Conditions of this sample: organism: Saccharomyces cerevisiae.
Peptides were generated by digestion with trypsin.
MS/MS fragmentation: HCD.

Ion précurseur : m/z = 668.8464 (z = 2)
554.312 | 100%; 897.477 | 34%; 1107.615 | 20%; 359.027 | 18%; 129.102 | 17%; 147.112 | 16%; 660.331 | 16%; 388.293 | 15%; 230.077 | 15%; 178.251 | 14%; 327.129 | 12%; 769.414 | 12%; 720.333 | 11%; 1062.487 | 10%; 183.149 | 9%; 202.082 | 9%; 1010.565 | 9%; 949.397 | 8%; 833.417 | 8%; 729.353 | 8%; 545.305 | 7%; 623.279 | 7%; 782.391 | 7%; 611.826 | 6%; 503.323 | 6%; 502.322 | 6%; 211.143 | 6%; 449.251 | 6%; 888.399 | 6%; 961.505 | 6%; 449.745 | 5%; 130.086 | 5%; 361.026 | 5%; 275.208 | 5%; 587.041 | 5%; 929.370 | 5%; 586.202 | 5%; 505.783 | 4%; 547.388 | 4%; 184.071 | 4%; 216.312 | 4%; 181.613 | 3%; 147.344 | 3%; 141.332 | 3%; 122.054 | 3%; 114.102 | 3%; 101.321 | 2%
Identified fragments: 147.112 [y1 +K] | 275.208 [y2 +K] | 388.293 [y3 +I] | 503.323 [y4 +D] | 769.414 [y6 +HE] | 897.477 [y8 +GA] | 1010.565 [y9 +L] | 505.783 [y9(2+)] | 1107.615 [y10 +P] | 554.312 [y10(2+)] | 611.826 [y11(2+) +D] | 230.077 [b2 +ND] | 327.129 [b3 +P] | 949.397 [b9] | 1062.487 [b10 +I] | 129.102 [y1-18] | 130.086 [y1-17] | 545.305 [y10-18(2+)] | 202.082 [a2] | 660.331 [p-17(2+)] | 183.149 [int PL-28] | 211.143 [int PL]
Suggested sequence: NDPLGAHEDIKK
Probability correct: 99%
Alternatives: none
Chemical formula: C57H93N17O20 | Monoisotopic mass: 1335.6783 Da | Precursor error: -0.0 ppm | Explained intensity: 70% | Backbone bonds with an ion: 9 of 11 | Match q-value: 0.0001